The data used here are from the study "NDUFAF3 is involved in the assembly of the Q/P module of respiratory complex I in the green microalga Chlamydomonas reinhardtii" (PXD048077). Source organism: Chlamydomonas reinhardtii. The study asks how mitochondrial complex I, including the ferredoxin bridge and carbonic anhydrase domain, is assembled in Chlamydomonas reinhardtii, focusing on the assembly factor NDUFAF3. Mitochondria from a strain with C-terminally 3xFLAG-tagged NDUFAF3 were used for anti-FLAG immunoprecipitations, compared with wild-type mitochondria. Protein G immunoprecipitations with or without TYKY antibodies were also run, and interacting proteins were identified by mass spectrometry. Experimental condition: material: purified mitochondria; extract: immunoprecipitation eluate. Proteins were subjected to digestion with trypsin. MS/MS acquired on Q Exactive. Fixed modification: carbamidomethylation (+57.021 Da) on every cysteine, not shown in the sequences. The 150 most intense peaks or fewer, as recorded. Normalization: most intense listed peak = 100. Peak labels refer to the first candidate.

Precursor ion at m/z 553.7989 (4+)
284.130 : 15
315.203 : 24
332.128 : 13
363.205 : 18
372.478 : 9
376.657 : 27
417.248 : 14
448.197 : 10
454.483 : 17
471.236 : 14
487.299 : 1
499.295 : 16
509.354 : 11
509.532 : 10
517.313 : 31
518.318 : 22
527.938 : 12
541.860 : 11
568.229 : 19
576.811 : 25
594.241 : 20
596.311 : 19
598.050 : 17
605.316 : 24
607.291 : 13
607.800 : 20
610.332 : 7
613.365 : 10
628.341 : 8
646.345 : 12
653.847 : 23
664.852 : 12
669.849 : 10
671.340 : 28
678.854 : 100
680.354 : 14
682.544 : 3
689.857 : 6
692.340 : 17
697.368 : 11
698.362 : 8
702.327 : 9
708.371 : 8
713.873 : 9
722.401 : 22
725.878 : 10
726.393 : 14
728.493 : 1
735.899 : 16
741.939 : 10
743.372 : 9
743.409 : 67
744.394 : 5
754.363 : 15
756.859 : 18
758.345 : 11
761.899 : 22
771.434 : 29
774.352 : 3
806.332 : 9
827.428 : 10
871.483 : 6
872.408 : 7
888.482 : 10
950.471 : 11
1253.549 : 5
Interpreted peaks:
678.854: b12 2+
743.409: y7
517.313: y5
771.434: y14 2+
671.340: b6
605.316: b11 2+
518.318: y5 M+1
596.311: b11-H2O 2+
363.205: y7-H2O 2+
499.295: y5-H2O
726.393: b13-H2O 2+
646.345: y6
669.849: b12-H2O 2+
628.341: y6-H2O
Candidate sequences:
1) QKDLDAGRLPDFLPETAAVR (90%)
PTMs: none
Molecular formula: C97H158N28O31
Monoisotopic mass: 2211.1648 Da
Error: +0.8 ppm
Intensity explained: 38%
Backbone bonds with an ion: 6 of 19
Protein: Malate synthase (MS1, Q6X898)
Residues: 53-72
Measured neutral mass: 2211.166 Da
Residues whose order the peaks leave open: Q1-A6, G7-D11, T16-R20